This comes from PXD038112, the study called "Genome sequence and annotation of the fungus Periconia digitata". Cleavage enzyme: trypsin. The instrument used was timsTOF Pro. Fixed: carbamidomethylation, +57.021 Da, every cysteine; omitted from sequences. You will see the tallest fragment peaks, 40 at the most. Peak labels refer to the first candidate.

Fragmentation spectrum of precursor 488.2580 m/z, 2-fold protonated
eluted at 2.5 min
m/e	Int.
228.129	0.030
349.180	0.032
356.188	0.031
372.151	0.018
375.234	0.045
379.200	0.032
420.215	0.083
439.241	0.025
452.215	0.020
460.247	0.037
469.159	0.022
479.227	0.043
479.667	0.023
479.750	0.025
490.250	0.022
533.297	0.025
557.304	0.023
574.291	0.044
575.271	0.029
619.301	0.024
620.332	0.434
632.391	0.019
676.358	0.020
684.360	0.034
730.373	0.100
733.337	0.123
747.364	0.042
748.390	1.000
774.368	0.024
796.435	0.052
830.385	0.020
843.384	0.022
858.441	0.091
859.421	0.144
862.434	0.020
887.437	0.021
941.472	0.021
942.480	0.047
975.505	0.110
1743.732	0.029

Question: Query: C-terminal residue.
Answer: Arginine (R).

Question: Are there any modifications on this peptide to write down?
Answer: No modifications to list.

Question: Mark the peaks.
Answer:
ion	m/z
y3 +SSR	349.18
y4 +A	420.22
y5 +I	533.30
y6 +S	620.33
y7 +Q	748.39
b2 +VQ	228.13
b3 +Q	356.19
y7-H2O	730.37
y8-H2O	858.44
y8-NH3	859.42
precursor-NH3(2+)	479.75
precursor	975.51

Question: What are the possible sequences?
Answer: VQQSIASSR [99%]

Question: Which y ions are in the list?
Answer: y3, y4, y5, y6 and y7.